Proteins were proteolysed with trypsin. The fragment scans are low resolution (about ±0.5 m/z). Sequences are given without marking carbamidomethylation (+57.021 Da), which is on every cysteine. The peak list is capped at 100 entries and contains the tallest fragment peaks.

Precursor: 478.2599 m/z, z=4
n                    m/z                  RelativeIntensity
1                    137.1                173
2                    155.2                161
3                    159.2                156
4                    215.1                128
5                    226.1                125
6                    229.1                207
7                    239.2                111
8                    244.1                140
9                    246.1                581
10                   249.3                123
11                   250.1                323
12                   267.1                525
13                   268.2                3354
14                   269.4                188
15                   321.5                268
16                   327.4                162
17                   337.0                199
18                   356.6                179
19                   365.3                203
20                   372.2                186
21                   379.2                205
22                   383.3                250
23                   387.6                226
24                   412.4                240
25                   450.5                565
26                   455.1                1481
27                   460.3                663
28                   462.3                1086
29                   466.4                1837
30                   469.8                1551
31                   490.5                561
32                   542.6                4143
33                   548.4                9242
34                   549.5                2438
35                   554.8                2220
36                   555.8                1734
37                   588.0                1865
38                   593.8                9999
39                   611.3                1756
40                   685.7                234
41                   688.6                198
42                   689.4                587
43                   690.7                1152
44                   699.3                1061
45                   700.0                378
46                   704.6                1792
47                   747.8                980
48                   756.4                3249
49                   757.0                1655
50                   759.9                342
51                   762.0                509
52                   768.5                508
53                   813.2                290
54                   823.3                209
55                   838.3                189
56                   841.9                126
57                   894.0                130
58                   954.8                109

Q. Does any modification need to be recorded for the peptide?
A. Yes. To report: a heavy SILAC label on K12 and a heavy SILAC label on K15.

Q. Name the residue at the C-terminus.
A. Lysine, written K.

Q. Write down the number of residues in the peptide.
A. The peptide is 15 residues long.

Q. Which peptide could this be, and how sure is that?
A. MNEQWLEHLPLK[Label:13C(6)15N(2)]DIK[Label:13C(6)15N(2)]
Confidence: 99%

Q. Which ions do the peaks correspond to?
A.
229.1  b2-NH3
246.1  b2
250.1  y2-H2O
268.2  y2
383.3  y3
466.4  b7²⁺
490.5  y8²⁺
548.4  b13³⁺
554.8  y9²⁺
593.8  y14³⁺
611.3  y10²⁺
689.4  b5
704.6  y11²⁺
768.5  y12²⁺
813.2  b13-H2O²⁺

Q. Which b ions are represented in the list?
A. b2, b5, b7 and b13.

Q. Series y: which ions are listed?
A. y2, y3, y8, y9, y10, y11, y12 and y14.